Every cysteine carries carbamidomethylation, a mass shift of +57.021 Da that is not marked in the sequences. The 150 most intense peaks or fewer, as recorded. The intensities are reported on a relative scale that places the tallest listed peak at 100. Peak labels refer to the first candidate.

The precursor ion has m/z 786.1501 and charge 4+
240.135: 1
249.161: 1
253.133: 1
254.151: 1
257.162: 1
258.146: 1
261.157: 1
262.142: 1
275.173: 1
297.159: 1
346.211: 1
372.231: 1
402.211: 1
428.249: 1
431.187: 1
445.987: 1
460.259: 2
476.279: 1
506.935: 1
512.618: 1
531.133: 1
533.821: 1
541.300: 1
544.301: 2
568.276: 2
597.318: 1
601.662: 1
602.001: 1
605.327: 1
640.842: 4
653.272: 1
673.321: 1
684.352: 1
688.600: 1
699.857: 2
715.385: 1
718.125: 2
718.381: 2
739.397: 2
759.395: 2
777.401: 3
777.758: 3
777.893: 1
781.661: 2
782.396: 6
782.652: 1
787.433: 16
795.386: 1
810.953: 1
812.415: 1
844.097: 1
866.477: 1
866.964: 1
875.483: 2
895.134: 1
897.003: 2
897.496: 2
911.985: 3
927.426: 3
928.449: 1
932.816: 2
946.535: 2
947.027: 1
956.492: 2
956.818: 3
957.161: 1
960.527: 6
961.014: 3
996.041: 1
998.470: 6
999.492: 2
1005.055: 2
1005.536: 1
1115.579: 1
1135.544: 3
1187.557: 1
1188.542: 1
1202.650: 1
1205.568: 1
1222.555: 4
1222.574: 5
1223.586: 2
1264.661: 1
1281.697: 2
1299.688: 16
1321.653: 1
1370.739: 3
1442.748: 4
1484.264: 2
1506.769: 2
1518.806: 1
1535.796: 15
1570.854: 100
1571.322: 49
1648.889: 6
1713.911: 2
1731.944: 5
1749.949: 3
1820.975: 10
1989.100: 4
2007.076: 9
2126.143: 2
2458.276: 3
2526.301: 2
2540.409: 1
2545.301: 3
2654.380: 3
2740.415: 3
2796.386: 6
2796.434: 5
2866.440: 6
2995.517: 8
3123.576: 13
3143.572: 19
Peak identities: 275.173 y2 +QK, 346.211 y3 +A, 460.259 y4 +N, 597.318 y5 +H, 684.352 y6 +S, 812.415 y7 +Q, 927.426 y8 +D, 998.470 y9 +A, 1135.544 y10 +H, 568.276 y10++, 1222.555 y11 +S, 1321.653 y12 +V, 2740.415 y27, 402.211 b4, 428.249 b8++, 541.300 b10++ +PE, 605.327 b12++ +GA, 640.842 b13++ +A, 1535.796 b16 +PGT, 1648.889 b17 +L, 1749.949 b18 +T, 875.483 b18++, 1820.975 b19 +A, 960.527 b20++ +V, 2007.076 b21 +S, 715.385 b22+++ +H, 777.401 b24+++ +AD, 2458.276 b25 +Q, 2545.301 b26 +S, 2796.386 b28 +HN, 932.816 b28+++, 956.492 b29+++ +A, 2995.517 b30 +Q, 257.162 y2-H2O, 258.146 y2-NH3, 795.386 y7-NH3, 1518.806 b16-NH3, 759.395 b16-H2O++, 1731.944 b18-H2O, 866.477 b18-H2O++, 866.964 b18-NH3++, 1989.100 b21-H2O, 2126.143 b22-H2O, 1264.661 b26-NH3++, 781.661 prec-H2O++++, 240.135 int. AAP, 297.159 int. GAAP
Top candidate: SGTRPSLRPEGAAPGTLTAVSHADQSHNAQK
Reliability: very high
Next best: none close
Elemental formula: C130H213N45O46 | Mass error: +0.1 ppm | Source protein: UDP-N-acetylmuramoyl-L-alanyl-D-glutamate--2,6-diaminopimelate ligase (murE, A0ABY3ZAI1) | Residues: 12-42 | Taxon: Streptomyces rimosus | Observed mass: 3140.571 Da | Stretches of unproven order: S1-R4, P5-R8, P9-E10, G11-A12, P14-T16

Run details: Organism: Streptomyces rimosus subsp. rimosus. Experimental condition: material: cells. enzyme=trypsin. MS instrument: Q Exactive HF. These are deconvoluted peaks, so an ion of higher charge, the precursor included, can appear at its 1+ m/z.